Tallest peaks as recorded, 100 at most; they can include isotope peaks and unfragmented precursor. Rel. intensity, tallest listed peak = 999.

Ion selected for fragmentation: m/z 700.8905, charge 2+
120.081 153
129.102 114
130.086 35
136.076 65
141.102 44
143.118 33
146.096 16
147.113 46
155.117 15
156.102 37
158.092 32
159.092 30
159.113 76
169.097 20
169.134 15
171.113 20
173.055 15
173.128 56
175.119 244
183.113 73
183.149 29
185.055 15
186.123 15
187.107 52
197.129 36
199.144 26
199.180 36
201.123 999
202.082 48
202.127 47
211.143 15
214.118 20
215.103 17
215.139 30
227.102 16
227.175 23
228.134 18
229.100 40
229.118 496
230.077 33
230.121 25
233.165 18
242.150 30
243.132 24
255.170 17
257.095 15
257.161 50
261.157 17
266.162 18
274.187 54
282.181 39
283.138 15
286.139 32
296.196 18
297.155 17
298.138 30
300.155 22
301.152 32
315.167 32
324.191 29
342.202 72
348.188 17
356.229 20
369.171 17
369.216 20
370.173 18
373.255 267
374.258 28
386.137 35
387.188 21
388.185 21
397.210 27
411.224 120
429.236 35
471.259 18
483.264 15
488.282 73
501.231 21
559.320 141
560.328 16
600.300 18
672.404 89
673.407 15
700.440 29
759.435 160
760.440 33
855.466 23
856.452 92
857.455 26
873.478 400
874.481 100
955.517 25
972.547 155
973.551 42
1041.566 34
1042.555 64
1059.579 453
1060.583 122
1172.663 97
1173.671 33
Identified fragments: 175.119 y1 +R | 274.187 y2 +V | 373.255 y3 +V | 488.282 y4 +D | 559.320 y5 +A | 672.404 y6 +L | 759.435 y7 +S | 873.478 y8 +N | 972.547 y9 +V | 1059.579 y10 +S | 1172.663 y11 +I | 229.118 b2 +DI | 342.202 b3 +I | 429.236 b4 +S | 158.092 y1-NH3 | 257.161 y2-NH3 | 356.229 y3-NH3 | 471.259 y4-NH3 | 855.466 y8-H2O | 856.452 y8-NH3 | 955.517 y9-NH3 | 1041.566 y10-H2O | 1042.555 y10-NH3 | 324.191 b3-H2O | 411.224 b4-H2O | 201.123 a2 | 159.113 internal-SV-CO | 169.097 internal-SV-H2O | 186.123 internal-VN-CO | 187.107 internal-SV | 199.144 internal-VV | 199.180 internal-II-CO | 202.082 internal-NS | 214.118 internal-VN | 215.103 internal-DV | 227.175 internal-II | 283.138 internal-SVN-H2O | 286.139 internal-ADV | 297.155 internal-NSL-H2O | 300.155 internal-LAD | 301.152 internal-SVN | 315.167 internal-NSL | 387.188 internal-SLAD | 388.185 internal-SVNS | 202.127 a2 iso1 | 230.121 b2 iso1 | 374.258 y3 iso1 | 560.328 y5 iso1 | 673.407 y6 iso1 | 760.440 y7 iso1 | 857.455 y8-NH3 iso1 | 874.481 y8 iso1 | 973.551 y9 iso1 | 1060.583 y10 iso1 | 1173.671 y11 iso1
Candidates:
  DIISVNSLADVVR, probability 99%
PTMs: none
Molecular formula: C60H105N17O21
Monoisotopic mass: 1399.7671 Da
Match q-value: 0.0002
From protein: Protein HflC (TDE_1333, Q73N23)
Position in protein: 158-170
Species: Treponema denticola
Order not shown by the fragments: D1-I2

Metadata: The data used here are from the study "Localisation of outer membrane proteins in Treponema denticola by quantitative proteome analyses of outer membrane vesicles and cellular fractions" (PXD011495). Organism(s): Treponema denticola ATCC 35405. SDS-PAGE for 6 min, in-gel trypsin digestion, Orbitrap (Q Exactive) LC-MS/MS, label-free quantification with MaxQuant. Conditions of this sample: strain: ATCC 35405. Cleavage enzyme: trypsin. The peptides were measured on Q Exactive.